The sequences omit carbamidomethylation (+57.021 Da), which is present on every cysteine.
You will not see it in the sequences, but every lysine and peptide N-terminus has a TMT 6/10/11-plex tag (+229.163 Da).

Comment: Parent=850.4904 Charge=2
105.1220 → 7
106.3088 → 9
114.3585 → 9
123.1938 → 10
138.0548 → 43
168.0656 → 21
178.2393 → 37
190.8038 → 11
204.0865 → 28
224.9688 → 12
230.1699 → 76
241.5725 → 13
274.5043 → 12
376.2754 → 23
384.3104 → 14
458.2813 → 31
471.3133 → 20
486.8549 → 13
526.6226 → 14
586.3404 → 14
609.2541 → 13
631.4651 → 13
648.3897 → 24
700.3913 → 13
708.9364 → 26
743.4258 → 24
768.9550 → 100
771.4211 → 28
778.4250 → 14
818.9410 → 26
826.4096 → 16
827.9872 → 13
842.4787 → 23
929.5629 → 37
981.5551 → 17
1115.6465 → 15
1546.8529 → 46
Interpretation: LDQGGAPLAGTNK
Assignment confidence: 0.99
Modifications: only the fixed ones; Elemental formula: C68[13C]8H128N18[15N]2O23; Calculated monoisotopic mass: 1698.9670 Da; Matched intensity: 32%; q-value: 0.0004; Species: Felis catus
Ion assignments:
- whole tag, 230.1699
- y1+, 376.2754
- b2+, 458.2813
- b3+, 586.3404
- y4+, 648.3897
- a6+, 743.4258
- b6+, 771.4211
- y7+, 929.5629
- b8+, 981.5551

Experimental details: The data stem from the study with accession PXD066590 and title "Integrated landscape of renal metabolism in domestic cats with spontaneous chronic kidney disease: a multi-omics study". Origin (species): Felis catus. The sample: material: kidney medulla. The digesting enzyme was trypsin. MS used: Orbitrap Fusion Lumos.